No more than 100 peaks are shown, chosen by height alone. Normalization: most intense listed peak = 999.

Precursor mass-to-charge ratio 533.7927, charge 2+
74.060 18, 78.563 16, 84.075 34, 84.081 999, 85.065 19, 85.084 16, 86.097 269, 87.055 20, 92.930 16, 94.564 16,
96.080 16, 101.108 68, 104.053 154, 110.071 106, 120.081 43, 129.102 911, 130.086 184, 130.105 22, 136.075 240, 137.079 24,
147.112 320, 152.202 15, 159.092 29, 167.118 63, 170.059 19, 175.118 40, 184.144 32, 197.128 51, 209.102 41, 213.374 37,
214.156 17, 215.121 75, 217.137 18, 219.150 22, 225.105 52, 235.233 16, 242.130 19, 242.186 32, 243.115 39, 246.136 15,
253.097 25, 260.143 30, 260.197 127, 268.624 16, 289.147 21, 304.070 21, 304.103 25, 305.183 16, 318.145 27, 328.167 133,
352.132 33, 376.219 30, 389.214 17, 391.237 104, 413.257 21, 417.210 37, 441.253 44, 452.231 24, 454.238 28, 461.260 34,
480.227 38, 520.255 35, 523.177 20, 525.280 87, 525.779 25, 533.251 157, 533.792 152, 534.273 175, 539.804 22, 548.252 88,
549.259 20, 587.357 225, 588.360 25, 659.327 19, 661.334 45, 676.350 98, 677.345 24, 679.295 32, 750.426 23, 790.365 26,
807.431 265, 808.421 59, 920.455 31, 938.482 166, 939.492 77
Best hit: KMGYPVMIK
Assignment confidence: very strong
Formula: C49H83N11O11S2 | Explained intensity: 71% | Bond coverage: 8 of 8 | Observed mass: 1065.571 Da
Fragment matches:
mz,ion
84.081,Imm-K-NH3
129.102,y1-H2O
147.112,y1
86.097,Imm-L/I
136.075,Imm-Y
587.357,y5
130.086,y1-NH3
938.482,y8
104.053,Imm-M
533.792,p²⁺
328.167,int(PVM)
260.197,y2
391.237,y3
676.350,b6
525.280,p-NH3²⁺
939.492,y8+i
101.108,a1
197.128,int(PV)
441.253,int(PVMI)
243.115,b2-NH3
480.227,b4
417.210,int(GYPV)
352.132,int(MGY)
242.186,y2-H2O
260.143,b2
318.145,int(GYP)
790.365,b7-NH3
525.779,p-NH3²⁺+i
588.360,y5+i
452.231,b8-NH3²⁺
137.079,Imm-Y+i
750.426,y6
130.105,y1-H2O+i
289.147,b5²⁺
242.130,b2-H2O
659.327,b6-NH3
85.084,Imm-K-NH3+i

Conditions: In terms of species, the sample is from Maribacter sp. MAR_2009_72. The sample: strain: MAR_2009_72 (DSM 29384); material: cells; medium: HaHa_100V with 0.3 g/L casamino acids; treatment: galactose; dose: 2 g/L; time: harvest at OD600 0.25. Digestion: trypsin. Instrument used: Q Exactive HF. Fragmentation used: HCD.